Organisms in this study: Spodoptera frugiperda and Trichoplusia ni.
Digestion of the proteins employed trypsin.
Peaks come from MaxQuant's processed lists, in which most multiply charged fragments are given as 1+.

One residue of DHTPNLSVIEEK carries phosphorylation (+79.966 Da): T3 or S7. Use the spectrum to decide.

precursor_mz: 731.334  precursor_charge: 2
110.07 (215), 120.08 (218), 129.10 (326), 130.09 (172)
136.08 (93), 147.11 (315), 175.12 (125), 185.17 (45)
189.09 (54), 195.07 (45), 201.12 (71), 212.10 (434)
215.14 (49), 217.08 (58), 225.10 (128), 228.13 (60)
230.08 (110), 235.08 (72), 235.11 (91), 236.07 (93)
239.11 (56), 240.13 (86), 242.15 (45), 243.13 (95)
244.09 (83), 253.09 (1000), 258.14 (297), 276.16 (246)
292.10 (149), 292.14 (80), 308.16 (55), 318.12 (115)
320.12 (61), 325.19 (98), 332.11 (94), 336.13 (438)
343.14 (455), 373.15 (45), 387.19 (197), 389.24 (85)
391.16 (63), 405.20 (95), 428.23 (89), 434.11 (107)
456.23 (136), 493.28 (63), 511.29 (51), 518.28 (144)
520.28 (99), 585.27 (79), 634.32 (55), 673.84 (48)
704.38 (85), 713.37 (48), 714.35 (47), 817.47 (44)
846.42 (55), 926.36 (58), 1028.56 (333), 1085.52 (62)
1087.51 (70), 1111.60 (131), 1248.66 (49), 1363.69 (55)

The site turns out to be T3: DHT(ph)PNLSVIEEK. ion(s): b3 at 434.11, y6 at 704.38 and y9 at 1028.56 | fits: T3 | does not fit: S7.

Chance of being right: 99%
Fragment ions: 110.07 (Imm-H), 129.10 (y1-H2O), 130.09 (y1-NH3), 147.11 (y1), 201.12 (LS internal), 212.10 (PN internal), 215.14 (IE-CO internal), 225.10 (a2), 228.13 (NL internal), 235.08 (b2-H2O), 243.13 (IE internal), 253.09 (b2), 258.14 (y2-H2O), 276.16 (y2), 325.19 (PNL internal), 336.13 (b3-H3PO4), 387.19 (y3-H2O), 405.20 (y3), 434.11 (b3), 511.29 (PNLSV internal), 518.28 (y4), 704.38 (y6), 817.47 (y7), 846.42 (b8-H3PO4), 1028.56 (y9), 1111.60 (y10-H3PO4), 1248.66 (y11-H3PO4)